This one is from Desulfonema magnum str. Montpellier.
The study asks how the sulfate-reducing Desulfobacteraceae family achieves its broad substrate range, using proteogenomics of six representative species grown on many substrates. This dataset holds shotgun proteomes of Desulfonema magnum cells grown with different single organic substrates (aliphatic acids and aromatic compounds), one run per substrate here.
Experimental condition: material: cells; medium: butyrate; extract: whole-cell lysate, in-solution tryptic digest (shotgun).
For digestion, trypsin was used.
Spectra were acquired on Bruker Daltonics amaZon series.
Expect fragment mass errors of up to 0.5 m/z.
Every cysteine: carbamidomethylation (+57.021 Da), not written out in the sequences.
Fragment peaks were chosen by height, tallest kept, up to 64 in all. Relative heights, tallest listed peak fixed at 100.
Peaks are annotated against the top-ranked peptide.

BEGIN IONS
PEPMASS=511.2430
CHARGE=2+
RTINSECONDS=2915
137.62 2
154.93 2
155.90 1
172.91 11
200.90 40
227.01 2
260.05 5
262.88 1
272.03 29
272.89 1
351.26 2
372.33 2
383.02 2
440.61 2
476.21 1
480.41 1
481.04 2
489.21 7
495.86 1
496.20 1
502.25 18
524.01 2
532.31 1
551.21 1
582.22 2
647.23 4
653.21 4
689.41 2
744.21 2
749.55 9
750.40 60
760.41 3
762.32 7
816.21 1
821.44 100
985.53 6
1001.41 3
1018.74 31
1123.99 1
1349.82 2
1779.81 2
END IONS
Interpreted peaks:
ion	m/z
y2	260.05
y5	653.21
y6	750.40
y7	821.44
b2	200.90
b3	272.03
b6	647.23
b7	762.32
b7-H2O	744.21
a2	172.91
parent-H2O++	502.25
Assignment: AEAPYDDIK
Conf.: confident
Alternatives: none in contention
Calculated monoisotopic mass: 1020.4764 Da
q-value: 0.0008
Precursor neutral mass: 1020.471 Da